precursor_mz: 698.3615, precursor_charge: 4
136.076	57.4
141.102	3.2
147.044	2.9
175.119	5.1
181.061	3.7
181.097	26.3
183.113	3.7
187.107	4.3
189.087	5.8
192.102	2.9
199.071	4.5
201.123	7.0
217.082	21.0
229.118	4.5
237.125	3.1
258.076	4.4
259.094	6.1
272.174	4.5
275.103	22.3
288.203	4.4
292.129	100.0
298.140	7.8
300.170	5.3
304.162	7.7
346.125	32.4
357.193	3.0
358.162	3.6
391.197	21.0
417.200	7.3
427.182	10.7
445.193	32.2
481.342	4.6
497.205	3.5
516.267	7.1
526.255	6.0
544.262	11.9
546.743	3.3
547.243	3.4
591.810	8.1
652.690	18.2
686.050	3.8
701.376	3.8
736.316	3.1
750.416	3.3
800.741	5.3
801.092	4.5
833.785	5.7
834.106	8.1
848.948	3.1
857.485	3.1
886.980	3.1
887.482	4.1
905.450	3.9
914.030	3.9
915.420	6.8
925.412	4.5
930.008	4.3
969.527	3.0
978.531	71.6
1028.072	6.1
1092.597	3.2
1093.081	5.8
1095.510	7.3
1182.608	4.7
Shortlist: {"YQVSEEVPSGTVIGKLSQELGREER": 0.90}
Calculated monoisotopic mass: 2789.4196 Da
Precursor error: -1.0 ppm
Bonds covered: 9 of 24
Protein: Protocadherin-12 (PCDH12, Q9NPG4)
Residues: 34-58
Organism: Homo sapiens
Matched peaks: 292.129 [b2], 978.531 [y18^2+], 136.076 [immonium Y], 346.125 [internal-SEE], 445.193 [internal-VSEE], 275.103 [b2-NH3], 391.197 [b3], 217.082 [internal-SE], 652.690 [y18^3+], 304.162 [y2], 201.123 [internal-TV], 915.420 [b8-NH3], 259.094 [internal-EE], 1028.072 [y19^2+], 189.087 [internal-SE-CO], 175.119 [y1], 199.071 [internal-SE-H2O], 229.118 [internal-EV], 187.107 [internal-VS], 930.008 [y17^2+], 701.376 [y12^2+], 183.113 [internal-TV-H2O], 358.162 [internal-EEV], 1092.597 [y20^2+], 736.316 [b6], 969.527 [y18-H2O^2+]

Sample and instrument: The material is from Homo sapiens. Cleaved with trypsin. Fragmented by HCD.